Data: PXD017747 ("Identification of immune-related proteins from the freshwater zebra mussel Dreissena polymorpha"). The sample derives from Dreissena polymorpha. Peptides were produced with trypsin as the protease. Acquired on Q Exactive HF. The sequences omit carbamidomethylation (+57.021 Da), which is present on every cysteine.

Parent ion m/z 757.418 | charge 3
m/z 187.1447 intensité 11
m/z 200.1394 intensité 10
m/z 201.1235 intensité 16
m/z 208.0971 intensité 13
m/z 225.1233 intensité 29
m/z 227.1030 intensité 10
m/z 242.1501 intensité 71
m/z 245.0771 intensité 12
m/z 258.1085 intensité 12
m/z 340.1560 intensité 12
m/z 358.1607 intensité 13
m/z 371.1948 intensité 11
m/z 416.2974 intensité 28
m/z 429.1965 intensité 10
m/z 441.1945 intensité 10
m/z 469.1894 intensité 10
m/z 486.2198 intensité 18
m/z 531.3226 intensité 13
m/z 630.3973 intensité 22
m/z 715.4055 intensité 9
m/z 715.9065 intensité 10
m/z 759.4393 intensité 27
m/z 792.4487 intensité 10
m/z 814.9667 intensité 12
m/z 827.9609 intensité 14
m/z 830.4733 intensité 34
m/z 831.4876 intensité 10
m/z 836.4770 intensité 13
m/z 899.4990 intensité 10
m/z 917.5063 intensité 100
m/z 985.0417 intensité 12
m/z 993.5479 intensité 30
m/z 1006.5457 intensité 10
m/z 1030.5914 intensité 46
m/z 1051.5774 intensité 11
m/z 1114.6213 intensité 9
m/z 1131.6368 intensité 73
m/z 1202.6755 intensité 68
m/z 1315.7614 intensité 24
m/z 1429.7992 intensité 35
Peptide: IQEDIAK[Carbamyl]NLATLSAEVDRLK
How sure: 0.90
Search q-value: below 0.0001
From protein: Apple domain-containing protein (DPMN_062230, A0A9D4C9F4)
Species: Dreissena polymorpha
Precursor neutral mass: 2269.232 Da
Peak annotations:
y3-NH3 2+ 200.1394
internal LS 201.1235
b2-NH3 225.1233
b2 242.1501
internal ED 245.0771
internal QE 258.1085
internal EDI 358.1607
b3 371.1948
y3 416.2974
internal EDIA 429.1965
b4-NH3 469.1894
b4 486.2198
y4 531.3226
y5 630.3973
y13 2+ 715.4055
y13 2+ M+1 715.9065
y6 759.4393
y14-NH3 2+ 792.4487
y15-NH3 2+ 827.9609
y7 830.4733
y15 2+ 836.4770
y8-H2O 899.4990
y8 917.5063
y18-NH3 2+ 1006.5457
y9 1030.5914
y10-NH3 1114.6213
y10 1131.6368
y11 1202.6755
y12 1315.7614
y13 1429.7992